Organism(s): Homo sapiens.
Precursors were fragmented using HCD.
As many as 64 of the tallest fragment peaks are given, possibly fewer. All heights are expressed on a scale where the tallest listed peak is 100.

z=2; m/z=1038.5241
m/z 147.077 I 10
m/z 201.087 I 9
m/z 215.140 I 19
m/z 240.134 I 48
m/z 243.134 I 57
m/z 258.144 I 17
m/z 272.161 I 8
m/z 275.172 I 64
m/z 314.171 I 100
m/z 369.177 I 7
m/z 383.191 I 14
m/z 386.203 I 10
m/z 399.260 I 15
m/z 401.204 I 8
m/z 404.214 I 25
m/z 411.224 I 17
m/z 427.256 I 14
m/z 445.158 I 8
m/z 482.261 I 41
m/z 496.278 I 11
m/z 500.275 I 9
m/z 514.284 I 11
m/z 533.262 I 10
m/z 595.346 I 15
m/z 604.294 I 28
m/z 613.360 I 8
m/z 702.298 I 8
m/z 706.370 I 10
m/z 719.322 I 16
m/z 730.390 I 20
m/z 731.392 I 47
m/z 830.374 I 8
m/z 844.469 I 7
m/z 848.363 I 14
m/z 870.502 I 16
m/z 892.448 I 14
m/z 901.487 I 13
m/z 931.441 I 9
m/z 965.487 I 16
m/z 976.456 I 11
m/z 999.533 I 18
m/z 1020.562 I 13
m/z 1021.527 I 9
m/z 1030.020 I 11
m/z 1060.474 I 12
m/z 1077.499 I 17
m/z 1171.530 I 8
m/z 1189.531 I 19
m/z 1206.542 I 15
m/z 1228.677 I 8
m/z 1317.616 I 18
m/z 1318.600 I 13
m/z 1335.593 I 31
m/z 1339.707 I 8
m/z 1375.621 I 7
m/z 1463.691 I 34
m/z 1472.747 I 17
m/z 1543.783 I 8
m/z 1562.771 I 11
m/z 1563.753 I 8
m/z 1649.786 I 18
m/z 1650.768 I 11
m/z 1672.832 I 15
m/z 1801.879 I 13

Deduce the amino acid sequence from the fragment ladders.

The precursor has m/z 1038.5241 and charge 2+, which gives a neutral mass of 2075.034 Da.

y series, read from the C-terminus, beginning at water plus a proton (19.018):
y1 147.077: +128.059 = Q
y2 275.172: +128.095 = K
y3 404.214: +129.042 = E
y4 533.262: +129.048 = E
y5 604.294: +71.032 = A
y6 719.322: +115.028 = D
y7 848.363: +129.041 = E
y8 976.456: +128.093 = K
y9 1077.499: +101.043 = T
y10 1206.542: +129.043 = E
y11 1335.593: +129.051 = E
y12 1463.691: +128.098 = K
y13 1562.771: +99.080 = V
y14 1649.786: +87.015 = S
End of the y ladder to MH+: 426.25 = a gap, not read here

b series, N-terminal end first, starting from the mass of a proton (1.007):
b2 243.134: +242.127 = a gap consistent with E + L/I, or K + N
b3 314.171: +71.037 = A
b4 427.256: +113.085 = L/I
b5 514.284: +87.028 = S
b6 613.360: +99.076 = V
b8 870.502: +257.142 = a gap consistent with E + K, or R + T
b9 999.533: +129.031 = E
b11 1228.677: +229.144 = a gap consistent with K + T
b13 1472.747: +244.070 = a gap consistent with D + E, or M(+15.99) + P
b14 1543.783: +71.036 = A
b15 1672.832: +129.049 = E
b16 1801.879: +129.047 = E
Interval from the last b ion to the full peptide (MH+ less H2O): 256.15 = a gap consistent with K + Q

That gives {242.127}ALSVKEETKEDAEEKQ; these steps do not settle the rest. L = Leu or Ile.

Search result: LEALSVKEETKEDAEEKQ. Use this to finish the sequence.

The gap of 242.127 is LE, calculated 242.127.
Whole peptide: calculated 2075.027 Da, measured 2075.034.

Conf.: high, 99%
Ion assignments: y1 at 147.08, internal-EA at 201.09, a2 at 215.14, b2 at 243.13, y2-NH3 at 258.14, internal-ALS at 272.16, y2 at 275.17, b3 at 314.17, y3-H2O at 386.20, a4 at 399.26, internal-EALS at 401.20, y3 at 404.21, b4 at 427.26, internal-EDAE at 445.16, b5-H2O at 496.28, b9++ at 500.28, b5 at 514.28, y4 at 533.26, b6-H2O at 595.35, y5 at 604.29, b6 at 613.36, y6-NH3 at 702.30, y6 at 719.32, y7 at 848.36, b8 at 870.50, b17++ at 965.49, y8 at 976.46, b9 at 999.53, prec-NH3++ at 1030.02, y9-NH3 at 1060.47, y9 at 1077.50, y10-NH3 at 1189.53, y10 at 1206.54, b11 at 1228.68, y11 at 1335.59, b12-H2O at 1339.71, y12 at 1463.69, b13 at 1472.75, b14 at 1543.78, y13 at 1562.77, y14 at 1649.79, b15 at 1672.83, b16 at 1801.88